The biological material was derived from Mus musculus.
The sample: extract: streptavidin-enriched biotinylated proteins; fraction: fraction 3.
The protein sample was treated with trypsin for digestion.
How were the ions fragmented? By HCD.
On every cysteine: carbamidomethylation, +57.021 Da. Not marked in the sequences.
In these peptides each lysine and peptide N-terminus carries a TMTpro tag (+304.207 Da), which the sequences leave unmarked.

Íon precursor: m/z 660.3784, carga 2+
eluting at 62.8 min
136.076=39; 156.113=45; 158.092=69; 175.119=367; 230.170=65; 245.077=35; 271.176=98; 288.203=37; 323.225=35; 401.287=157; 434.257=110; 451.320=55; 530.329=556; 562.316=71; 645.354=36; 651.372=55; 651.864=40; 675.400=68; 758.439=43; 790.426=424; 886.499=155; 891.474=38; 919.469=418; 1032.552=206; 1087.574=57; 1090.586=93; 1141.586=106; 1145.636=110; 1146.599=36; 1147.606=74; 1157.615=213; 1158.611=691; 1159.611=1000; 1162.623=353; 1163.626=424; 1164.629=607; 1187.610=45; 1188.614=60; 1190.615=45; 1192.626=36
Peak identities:
m/z 175.119: y1
m/z 288.203: y2
m/z 401.287: y3
m/z 530.329: y4
m/z 645.354: y5
m/z 758.439: y6
m/z 886.499: y7
m/z 434.257: b1
m/z 562.316: b2
m/z 675.400: b3
m/z 790.426: b4
m/z 919.469: b5
m/z 1032.552: b6
m/z 1145.636: b7
m/z 158.092: y1-NH3
m/z 271.176: y2-NH3
m/z 891.474: a5
m/z 651.372: precursor-H2O²⁺
m/z 651.864: precursor-NH3²⁺
m/z 245.077: DE internal
Sequence: EQLDEILR
Certainty: very high
Competing matches: none found
Chemical formula: C51[13C]7H99N13[15N]2O19 | Monoisotopic mass: 1318.7417 Da | Share of listed intensity explained: 43% | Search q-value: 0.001 | Taxon: Mus musculus | Measured neutral mass: 1318.742 Da | Peptide ends: one end was not made by the enzyme | Stretches of unproven order: none